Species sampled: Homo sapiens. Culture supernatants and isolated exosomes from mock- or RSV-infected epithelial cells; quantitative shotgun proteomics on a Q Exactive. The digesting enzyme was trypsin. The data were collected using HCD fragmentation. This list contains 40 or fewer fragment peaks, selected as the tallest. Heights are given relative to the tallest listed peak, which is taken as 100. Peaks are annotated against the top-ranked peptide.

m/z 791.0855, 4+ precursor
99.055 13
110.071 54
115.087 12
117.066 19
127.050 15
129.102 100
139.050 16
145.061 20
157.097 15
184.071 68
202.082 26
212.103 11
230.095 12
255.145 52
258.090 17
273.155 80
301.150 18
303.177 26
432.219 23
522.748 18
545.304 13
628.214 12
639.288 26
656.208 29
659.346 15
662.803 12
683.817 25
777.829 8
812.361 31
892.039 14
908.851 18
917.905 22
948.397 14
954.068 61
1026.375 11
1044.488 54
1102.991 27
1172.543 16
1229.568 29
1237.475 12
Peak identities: internal-GV-CO = 129.102 | y5++ = 273.155 | b3-H2O = 184.071 | y26+++ = 954.068 | imm H = 110.071 | y9 = 1044.488 | y15++ = 812.361 | y12 = 1229.568 | y20++ = 1102.991 | y3 = 303.177 | b3 = 202.082 | y13++ = 683.817 | y4 = 432.219 | y17++ = 917.905 | b2 = 145.061 | a2 = 117.066 | b4 = 301.150 | y9++ = 522.748 | internal-PC(+57.02) = 258.090 | y11 = 1172.543 | y6 = 659.346 | b2-H2O = 127.050 | internal-GV = 157.097 | y24+++ = 892.039 | y5 = 545.304 | internal-PC(+57.02)-CO = 230.095 | internal-PN = 212.103
Leading candidate: GSGVGEC(+57.02)GDHPC(+57.02)LPNPC(+57.02)HGGAPC(+57.02)QNLEAGR isolated at M+1
Estimated probability: 90%
Chemical formula: C125H194N44O45S4; Backbone bonds with an ion: 15 of 29; Protein: Agrin (AGRN, O00468); Location: 1542-1571; Organism: Homo sapiens; Precursor neutral mass: 3160.313 Da (M+1 peak); Residues the ladder does not order: G1-S2, G5-E6, C7-H10, P11-L13, P14-N15, P16-C17, G20-A21, P22-Q24, A28-R30